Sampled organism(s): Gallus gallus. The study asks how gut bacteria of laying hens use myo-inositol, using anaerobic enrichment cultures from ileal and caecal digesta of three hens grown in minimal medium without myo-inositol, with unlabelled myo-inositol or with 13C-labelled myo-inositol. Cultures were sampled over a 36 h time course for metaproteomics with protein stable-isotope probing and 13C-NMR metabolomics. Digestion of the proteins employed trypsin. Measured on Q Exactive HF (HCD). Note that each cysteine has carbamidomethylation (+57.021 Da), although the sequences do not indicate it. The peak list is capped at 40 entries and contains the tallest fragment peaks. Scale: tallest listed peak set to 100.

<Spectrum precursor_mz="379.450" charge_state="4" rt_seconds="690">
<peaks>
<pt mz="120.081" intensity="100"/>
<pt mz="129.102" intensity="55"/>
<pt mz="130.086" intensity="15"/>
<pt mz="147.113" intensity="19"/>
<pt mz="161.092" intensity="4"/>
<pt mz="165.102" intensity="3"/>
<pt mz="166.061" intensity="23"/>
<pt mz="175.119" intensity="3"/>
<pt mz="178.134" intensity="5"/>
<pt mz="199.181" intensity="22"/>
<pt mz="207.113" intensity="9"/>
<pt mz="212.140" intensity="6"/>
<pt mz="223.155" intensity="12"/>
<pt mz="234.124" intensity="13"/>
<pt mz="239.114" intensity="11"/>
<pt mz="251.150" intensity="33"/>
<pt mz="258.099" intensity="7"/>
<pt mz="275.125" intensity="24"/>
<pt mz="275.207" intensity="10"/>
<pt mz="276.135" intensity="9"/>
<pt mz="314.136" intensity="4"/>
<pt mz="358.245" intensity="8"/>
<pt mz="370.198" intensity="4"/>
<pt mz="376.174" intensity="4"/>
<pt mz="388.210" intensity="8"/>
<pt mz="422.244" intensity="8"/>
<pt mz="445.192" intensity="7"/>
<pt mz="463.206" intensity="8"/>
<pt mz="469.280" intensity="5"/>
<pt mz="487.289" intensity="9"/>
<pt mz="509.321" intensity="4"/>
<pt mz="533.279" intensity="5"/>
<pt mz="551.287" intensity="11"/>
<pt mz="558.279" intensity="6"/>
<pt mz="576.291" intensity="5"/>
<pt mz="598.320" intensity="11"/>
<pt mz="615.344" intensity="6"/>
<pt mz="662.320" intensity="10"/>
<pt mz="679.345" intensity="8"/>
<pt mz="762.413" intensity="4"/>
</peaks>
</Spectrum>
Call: ILHHTSFQEM[Oxidation]KK
How sure: confident
Elemental formula: C67H107N19O19S | Calculated mass: 1513.7711 Da | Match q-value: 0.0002 | Source protein: Sulfotransferase (SULT1E1, F1NMA2) | Residues: 222-233 | Species: Gallus gallus | Observed mass: 1513.771 Da | Residues the ladder does not order: I1-H4, T5-F7
Fragment assignments: y_1 = 147.113; y_2 = 275.207; y_3 = 422.244; y_4 = 551.287; y_5 = 679.345; b_4++ = 251.150; y_1-H2O = 129.102; y_1-NH3 = 130.086; y_3-CH4SO = 358.245; y_4-CH4SO = 487.289; y_4-H2O = 533.279; y_5-CH4SO = 615.344; y_5-NH3 = 662.320; y_6-CH4SO = 762.413; a_2 = 199.181; int. HT = 239.114; int. HH = 275.125; int. FQ = 276.135; int. HHT = 376.174; int. LHH = 388.210; int. HHTS = 463.206; immonium F = 120.081